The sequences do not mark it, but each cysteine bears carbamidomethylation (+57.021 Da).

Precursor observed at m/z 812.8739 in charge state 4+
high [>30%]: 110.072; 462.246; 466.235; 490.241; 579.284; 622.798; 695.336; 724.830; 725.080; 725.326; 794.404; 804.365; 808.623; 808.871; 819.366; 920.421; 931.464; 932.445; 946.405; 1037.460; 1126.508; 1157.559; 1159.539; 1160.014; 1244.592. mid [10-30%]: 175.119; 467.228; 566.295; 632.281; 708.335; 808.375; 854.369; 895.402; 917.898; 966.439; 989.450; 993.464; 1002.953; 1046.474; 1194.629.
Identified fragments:
| m/z | ion |
|---|---|
| 175.119 | y1 |
| 467.228 | y3 |
| 566.295 | y4 |
| 695.336 | y5 |
| 794.404 | y6 |
| 931.464 | y7 |
| 466.235 | y7(2+) |
| 1157.559 | y9 |
| 579.284 | y9(2+) |
| 1244.592 | y10 |
| 622.798 | y10(2+) |
| 993.464 | y17(2+) |
| 708.335 | y18(3+) |
| 920.421 | y24(3+) |
| 490.241 | b4 |
| 804.365 | b7 |
| 989.450 | b9 |
| 1126.508 | b10 |
| 632.281 | b11(2+) |
| 724.830 | b13(2+) |
| 917.898 | b16(2+) |
| 946.405 | b17(2+) |
| 1002.953 | b18(2+) |
| 1046.474 | b19(2+) |
| 1037.460 | b19-H2O(2+) |
| 462.246 | a4 |
| 808.375 | precursor-H2O(4+) |
| 808.623 | precursor-NH3(4+) |
| 110.072 | imm. H |
| 725.326 | b13(2+) isotope |
| 808.871 | precursor-NH3(4+) isotope |
ID: (pyro)-QQLHGQEQGHHGQEEQGLSPEHVEVYER (very high, 99%)
Modified residues: cyclisation to pyroglutamate on the N-terminus
Molecular formula: C137H202N44O49
Theoretical neutral mass: 3247.4667 Da
Mass error: -0.1 ppm
Cleavages seen: 16 of 27
Observed mass: 3247.466 Da

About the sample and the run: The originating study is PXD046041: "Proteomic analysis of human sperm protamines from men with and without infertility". Species sampled: Homo sapiens. Conditions of this sample: material: sperm; extract: acid-extracted protamines, gel bands of protamine 1 and 2. Digestion was done with trypsin. MS used: Orbitrap Fusion Lumos.